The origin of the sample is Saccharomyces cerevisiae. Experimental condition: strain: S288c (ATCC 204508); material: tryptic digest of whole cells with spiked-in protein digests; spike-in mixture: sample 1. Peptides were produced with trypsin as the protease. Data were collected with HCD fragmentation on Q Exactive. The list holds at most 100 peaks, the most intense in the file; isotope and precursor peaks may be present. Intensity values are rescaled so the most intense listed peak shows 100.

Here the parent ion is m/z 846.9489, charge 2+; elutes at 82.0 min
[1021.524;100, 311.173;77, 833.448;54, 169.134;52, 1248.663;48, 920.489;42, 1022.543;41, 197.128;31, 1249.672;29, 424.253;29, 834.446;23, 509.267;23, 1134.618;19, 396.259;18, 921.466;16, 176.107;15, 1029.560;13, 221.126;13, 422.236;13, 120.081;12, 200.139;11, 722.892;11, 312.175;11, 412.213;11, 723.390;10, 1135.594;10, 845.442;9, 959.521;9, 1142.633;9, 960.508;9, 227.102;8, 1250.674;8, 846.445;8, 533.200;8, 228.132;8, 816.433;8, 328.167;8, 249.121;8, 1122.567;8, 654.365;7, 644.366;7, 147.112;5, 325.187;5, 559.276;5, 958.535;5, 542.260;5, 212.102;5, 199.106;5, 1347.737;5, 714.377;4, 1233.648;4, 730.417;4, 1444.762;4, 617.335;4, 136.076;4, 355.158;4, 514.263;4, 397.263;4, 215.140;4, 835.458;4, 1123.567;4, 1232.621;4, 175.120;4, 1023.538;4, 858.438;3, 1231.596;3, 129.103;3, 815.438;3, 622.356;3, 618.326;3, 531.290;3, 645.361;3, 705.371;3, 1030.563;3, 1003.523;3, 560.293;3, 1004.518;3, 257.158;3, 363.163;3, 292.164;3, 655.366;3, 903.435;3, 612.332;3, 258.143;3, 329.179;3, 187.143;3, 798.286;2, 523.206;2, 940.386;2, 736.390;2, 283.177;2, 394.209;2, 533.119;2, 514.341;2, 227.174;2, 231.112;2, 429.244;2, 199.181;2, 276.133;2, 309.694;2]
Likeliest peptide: FTPVNITSPNLSFQK
ID confidence: very high
Competing matches: nothing close
Cleavages seen: 12 of 14 | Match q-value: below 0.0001 | Source protein: Inositol hexakisphosphate and diphosphoinositol-pentakisphosphate kinase (VIP1, Q06685) | Measured neutral mass: 1691.883 Da | Order not fixed by the main ion series: F1-T2, F13-Q14
Labelled peaks: 120.08 -> imm. F | 129.10 -> y1-18 | 147.11 -> y1 | 169.13 -> int. PV-28 | 187.14 -> int. IT-28 | 197.13 -> int. PV | 199.11 -> int. TP | 200.14 -> int. NI-28 | 212.10 -> int. PN | 215.14 -> int. IT | 221.13 -> a2 | 228.13 -> int. NI | 231.11 -> b2-18 | 249.12 -> b2 | 257.16 -> y2-18 | 258.14 -> y2-17 | 276.13 -> int. FQ | 311.17 -> int. PVN | 312.18 -> int. PVN 13C | 325.19 -> int. PNL | 328.17 -> b3-18 | 329.18 -> int. NIT | 363.16 -> int. SFQ | 422.24 -> y3 | 424.25 -> int. PVNI | 509.27 -> y4 | 531.29 -> a5 | 542.26 -> b5-17 | 559.28 -> b5 | 612.33 -> int. PVNITS | 622.36 -> y5 | 654.37 -> b6-18 | 655.37 -> b6-18 13C | 714.38 -> y13-17(2+) | 722.89 -> y13(2+) | 723.39 -> y13(2+) 13C | 736.39 -> y6 | 815.44 -> y7-18 | 816.43 -> y7-17 | 833.45 -> y7 | 834.45 -> y7 13C | 920.49 -> y8 | 1003.52 -> y9-18 | 1004.52 -> y9-18 13C | 1021.52 -> y9 | 1134.62 -> y10 | 1248.66 -> y11 | 1249.67 -> y11 13C | 1250.67 -> y11 13C2 | 1347.74 -> y12 | 1444.76 -> y13